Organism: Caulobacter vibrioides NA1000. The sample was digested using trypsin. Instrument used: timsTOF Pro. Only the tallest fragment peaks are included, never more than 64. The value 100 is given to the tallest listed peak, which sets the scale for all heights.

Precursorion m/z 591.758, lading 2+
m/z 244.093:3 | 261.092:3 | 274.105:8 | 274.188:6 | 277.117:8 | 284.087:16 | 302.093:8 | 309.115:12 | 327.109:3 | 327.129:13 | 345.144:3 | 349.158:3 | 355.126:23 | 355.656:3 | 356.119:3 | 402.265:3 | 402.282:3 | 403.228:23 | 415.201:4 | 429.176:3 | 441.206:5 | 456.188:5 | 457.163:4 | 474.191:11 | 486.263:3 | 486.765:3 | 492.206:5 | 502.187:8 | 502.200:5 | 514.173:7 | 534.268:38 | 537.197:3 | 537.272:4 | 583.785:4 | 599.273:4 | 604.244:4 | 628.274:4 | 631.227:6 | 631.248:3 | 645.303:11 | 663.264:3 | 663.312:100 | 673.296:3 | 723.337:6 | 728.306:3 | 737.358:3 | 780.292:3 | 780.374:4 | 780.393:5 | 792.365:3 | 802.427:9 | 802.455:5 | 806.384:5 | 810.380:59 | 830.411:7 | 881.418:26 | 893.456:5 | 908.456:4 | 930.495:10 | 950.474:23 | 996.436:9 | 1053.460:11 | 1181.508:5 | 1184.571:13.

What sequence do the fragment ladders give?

Neutral precursor mass: 1181.501 Da, from m/z 591.758 at charge 2+.

y series, C-terminal end first, starting from the mass of water plus a proton (19.018):
y2 274.188: +255.170 = a gap (could be R + V, in either order)
y3 403.228: +129.040 = E
y4 534.268: +131.040 = M
y5 663.312: +129.044 = E
y6 810.380: +147.068 = F
y7 881.418: +71.038 = A
y8 996.436: +115.018 = D
y9 1053.460: +57.024 = G
From the last y ion to the whole peptide (MH+): 129.05 = E

b series, read from the N-terminus, beginning at a proton (1.007):
b? 302.093: +301.086 = residues left unassigned
b? 780.292: +478.199 = residues left unassigned
Final b -> MH+ less water: 384.21 = residues left unassigned

Partial sequence: EGDAFEME(255.170 Da).

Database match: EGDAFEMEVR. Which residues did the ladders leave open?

255.170 Da is VR, whose residues add up to 255.170.
Calculated mass 1181.502 Da; observed 1181.501 Da.

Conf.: near certain, 99%
Fragment matches:
244.093 → internal GDA
274.105 → a3
274.188 → y2
277.117 → internal FE
284.087 → b3-H2O
302.093 → b3
355.126 → b4-H2O
403.228 → y3
441.206 → y7++
502.200 → b5-H2O
534.268 → y4
537.197 → internal FEME
631.227 → b6-H2O
645.303 → y5-H2O
663.312 → y5
780.292 → b7
792.365 → y6-H2O
810.380 → y6
881.418 → y7
996.436 → y8
1053.460 → y9